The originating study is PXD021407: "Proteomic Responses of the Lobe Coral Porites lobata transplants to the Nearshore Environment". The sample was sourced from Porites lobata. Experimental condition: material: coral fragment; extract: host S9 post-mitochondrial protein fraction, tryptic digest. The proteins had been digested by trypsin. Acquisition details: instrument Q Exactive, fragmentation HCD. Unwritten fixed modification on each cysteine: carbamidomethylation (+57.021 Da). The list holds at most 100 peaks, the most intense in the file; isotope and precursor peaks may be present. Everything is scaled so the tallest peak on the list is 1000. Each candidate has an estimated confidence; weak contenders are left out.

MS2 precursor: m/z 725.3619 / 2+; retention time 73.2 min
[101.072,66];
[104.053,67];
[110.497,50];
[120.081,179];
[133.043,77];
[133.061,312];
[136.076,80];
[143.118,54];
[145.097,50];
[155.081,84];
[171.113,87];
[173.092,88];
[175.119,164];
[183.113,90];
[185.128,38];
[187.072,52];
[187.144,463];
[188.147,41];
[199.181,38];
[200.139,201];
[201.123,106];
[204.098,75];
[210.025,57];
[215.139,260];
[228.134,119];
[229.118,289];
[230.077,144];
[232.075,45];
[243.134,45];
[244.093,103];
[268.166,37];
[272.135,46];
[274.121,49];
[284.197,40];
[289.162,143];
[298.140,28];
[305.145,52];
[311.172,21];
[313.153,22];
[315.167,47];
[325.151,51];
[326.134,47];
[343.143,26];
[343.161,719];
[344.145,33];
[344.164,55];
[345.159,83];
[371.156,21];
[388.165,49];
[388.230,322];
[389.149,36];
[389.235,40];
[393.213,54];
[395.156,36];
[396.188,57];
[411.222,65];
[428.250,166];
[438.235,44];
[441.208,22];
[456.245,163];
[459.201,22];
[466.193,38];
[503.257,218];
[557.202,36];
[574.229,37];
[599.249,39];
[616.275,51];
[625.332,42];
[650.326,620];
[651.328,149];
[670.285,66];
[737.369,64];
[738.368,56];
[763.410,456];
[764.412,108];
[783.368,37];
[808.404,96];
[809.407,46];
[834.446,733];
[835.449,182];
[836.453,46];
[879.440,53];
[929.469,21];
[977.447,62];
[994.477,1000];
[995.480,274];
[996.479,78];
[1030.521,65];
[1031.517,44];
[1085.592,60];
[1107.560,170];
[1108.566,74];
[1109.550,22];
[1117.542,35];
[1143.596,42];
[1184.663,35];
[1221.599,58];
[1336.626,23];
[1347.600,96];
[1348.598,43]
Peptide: LDNLCAIFDVNR (secure, 99%)
Calculated monoisotopic mass: 1448.7082 Da
Bonds covered: 11 of 11
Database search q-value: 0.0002
Precursor neutral mass: 1448.709 Da
Order taken from the database: none
Peak assignments:
- 175.119: y1
- 289.162: y2
- 388.230: y3
- 503.257: y4
- 650.326: y5
- 763.410: y6
- 834.446: y7
- 994.477: y8
- 1107.560: y9
- 1221.599: y10
- 1336.626: y11
- 229.118: b2
- 343.161: b3
- 456.245: b4
- 616.275: b5
- 272.135: y2-NH3
- 977.447: y8-NH3
- 325.151: b3-H2O
- 326.134: b3-NH3
- 438.235: b4-H2O
- 599.249: b5-NH3
- 670.285: b6-NH3
- 783.368: b7-NH3
- 201.123: a2
- 315.167: a3
- 428.250: a4
- 185.128: internal-AI
- 200.139: internal-NL-CO
- 228.134: internal-NL
- 230.077: internal-DN
- 232.075: internal-CA
- 274.121: internal-LC
- 345.159: internal-LCA
- 388.165: internal-NLC
- 459.201: internal-NLCA
- 120.081: imm(F)
- 133.043: imm(C(cam))
- 344.164: b3 iso1
- 389.235: y3 iso1
- 651.328: y5 iso1
- 764.412: y6 iso1
- 835.449: y7 iso1
- 836.453: y7 iso2
- 995.480: y8 iso1
- 996.479: y8 iso2
- 1108.566: y9 iso1